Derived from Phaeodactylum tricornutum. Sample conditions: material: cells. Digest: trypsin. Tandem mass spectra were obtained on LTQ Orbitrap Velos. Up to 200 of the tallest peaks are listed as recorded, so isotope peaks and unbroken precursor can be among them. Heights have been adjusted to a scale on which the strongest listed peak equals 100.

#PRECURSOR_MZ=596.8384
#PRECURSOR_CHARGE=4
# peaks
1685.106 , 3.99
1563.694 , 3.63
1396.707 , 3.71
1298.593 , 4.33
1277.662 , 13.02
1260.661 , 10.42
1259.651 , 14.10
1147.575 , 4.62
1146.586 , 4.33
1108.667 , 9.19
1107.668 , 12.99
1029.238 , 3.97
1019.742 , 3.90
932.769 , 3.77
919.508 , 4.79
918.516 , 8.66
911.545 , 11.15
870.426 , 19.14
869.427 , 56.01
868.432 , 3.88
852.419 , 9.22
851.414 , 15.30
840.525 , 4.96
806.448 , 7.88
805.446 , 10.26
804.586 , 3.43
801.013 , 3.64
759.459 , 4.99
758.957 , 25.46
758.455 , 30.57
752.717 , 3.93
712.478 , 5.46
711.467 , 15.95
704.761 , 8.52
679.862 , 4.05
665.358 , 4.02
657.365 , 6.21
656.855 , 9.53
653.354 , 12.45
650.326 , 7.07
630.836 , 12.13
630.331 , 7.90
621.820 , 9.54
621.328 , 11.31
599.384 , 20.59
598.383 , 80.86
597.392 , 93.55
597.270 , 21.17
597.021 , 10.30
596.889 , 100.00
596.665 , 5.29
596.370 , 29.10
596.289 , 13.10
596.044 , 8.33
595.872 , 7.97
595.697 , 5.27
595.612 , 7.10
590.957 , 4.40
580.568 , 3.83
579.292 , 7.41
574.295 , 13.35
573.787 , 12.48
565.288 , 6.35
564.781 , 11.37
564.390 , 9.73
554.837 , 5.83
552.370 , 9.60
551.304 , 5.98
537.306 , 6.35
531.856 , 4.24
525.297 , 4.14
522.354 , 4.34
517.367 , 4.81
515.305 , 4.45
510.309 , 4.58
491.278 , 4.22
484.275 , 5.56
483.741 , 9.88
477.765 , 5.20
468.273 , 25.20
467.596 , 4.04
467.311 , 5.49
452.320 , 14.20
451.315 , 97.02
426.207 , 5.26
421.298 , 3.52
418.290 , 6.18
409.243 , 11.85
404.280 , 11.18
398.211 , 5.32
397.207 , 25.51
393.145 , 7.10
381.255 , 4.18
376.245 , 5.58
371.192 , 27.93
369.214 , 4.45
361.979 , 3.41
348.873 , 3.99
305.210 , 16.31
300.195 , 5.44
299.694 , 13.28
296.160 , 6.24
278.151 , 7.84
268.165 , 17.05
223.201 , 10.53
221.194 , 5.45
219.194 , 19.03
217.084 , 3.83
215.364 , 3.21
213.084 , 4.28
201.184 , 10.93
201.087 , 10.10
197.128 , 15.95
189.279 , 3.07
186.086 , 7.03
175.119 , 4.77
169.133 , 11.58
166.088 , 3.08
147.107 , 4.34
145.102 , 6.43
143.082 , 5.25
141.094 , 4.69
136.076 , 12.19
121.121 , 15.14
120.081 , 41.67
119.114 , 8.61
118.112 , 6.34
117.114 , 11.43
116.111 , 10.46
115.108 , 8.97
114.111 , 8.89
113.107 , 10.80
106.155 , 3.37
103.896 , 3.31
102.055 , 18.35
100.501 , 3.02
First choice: [+304.2054]-YGQTDPPTIPVAELFK[+304.2054]
Conf.: 99%
Runners-up: none close
Mods: an iTRAQ 8-plex tag on the N-terminus and an iTRAQ 8-plex tag on K16
Formula: C97[13C]14H174N24[15N]2O31
Explained intensity: 38%
Bonds covered: 9 of 15
Assigned peaks: imm E = 102.055, tag reporter = 113.107, tag reporter = 114.111, tag reporter = 115.108, tag reporter = 116.111, tag reporter = 117.114, tag reporter = 118.112, tag reporter = 119.114, tag reporter = 121.121, imm Y = 136.076, PVA internal = 268.165, PPT-H2O internal = 278.151, PPT internal = 296.160, y2^2+ = 299.694, y2^2+ iso1 = 300.195, whole tag = 305.210, PVAE internal = 397.207, PVAE internal iso1 = 398.211, PPTI internal = 409.243, y1 = 451.315, y1 iso1 = 452.320, b1 = 468.273, b2 = 525.297, b3 = 653.354, y3 = 711.467, y11^2+ = 758.455, y11^2+ iso1 = 758.957, y11^2+ iso2 = 759.459, b5-H2O = 851.414, b5-H2O iso1 = 852.419, b5 = 869.427, b5 iso1 = 870.426, y5 = 911.545, y7 = 1107.668, y7 iso1 = 1108.667, b9-H2O = 1259.651, b9-H2O iso1 = 1260.661, b9 = 1277.662